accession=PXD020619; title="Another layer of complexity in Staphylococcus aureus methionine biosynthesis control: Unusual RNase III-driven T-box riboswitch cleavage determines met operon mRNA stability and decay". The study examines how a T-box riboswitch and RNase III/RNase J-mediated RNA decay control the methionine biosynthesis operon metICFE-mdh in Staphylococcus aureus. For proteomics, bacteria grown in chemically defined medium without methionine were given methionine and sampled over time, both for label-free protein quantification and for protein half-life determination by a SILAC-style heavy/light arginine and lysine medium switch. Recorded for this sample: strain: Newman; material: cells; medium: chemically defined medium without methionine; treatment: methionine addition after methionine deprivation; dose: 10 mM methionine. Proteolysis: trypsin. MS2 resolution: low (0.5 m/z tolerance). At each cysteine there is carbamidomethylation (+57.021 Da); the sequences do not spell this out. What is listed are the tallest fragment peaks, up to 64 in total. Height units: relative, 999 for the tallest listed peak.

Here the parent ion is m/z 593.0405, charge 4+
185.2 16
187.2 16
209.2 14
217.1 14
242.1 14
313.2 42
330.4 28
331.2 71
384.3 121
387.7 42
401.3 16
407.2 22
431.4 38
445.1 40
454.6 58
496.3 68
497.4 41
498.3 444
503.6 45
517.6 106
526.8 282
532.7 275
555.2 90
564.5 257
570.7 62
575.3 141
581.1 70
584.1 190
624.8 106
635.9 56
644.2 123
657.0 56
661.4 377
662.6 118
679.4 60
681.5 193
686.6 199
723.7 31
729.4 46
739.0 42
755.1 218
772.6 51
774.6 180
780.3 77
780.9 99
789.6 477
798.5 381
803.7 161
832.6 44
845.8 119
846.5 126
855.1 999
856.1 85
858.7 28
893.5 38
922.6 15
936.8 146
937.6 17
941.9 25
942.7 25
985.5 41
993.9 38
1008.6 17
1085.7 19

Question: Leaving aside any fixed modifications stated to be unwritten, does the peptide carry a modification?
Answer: Yes. The peptide carries the following: a heavy SILAC label on K7 and a heavy SILAC label on R19.

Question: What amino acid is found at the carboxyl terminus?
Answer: Arginine, written R.

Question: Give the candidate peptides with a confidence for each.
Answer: SDQHNLK[+8.0142]EQLCFSLYNAQR[+10.0083] [high, 98%]

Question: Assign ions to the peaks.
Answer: 384.3 y3 | 498.3 y4 | 661.4 y5 | 774.6 y6 | 387.7 y6++ | 431.4 y7++ | 681.5 b11++ | 755.1 b12++ | 798.5 b13++ | 532.7 b13+++ | 855.1 b14++ | 936.8 b15++ | 624.8 b15+++ | 686.6 b17+++ | 789.6 b13-H2O++

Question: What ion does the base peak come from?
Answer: The m/z 855.1 peak is b14++, meaning the first 14 residues (SDQHNLKEQLCFSL), charge 2+.

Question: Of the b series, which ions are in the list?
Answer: b11, b12, b13, b14, b15 and b17.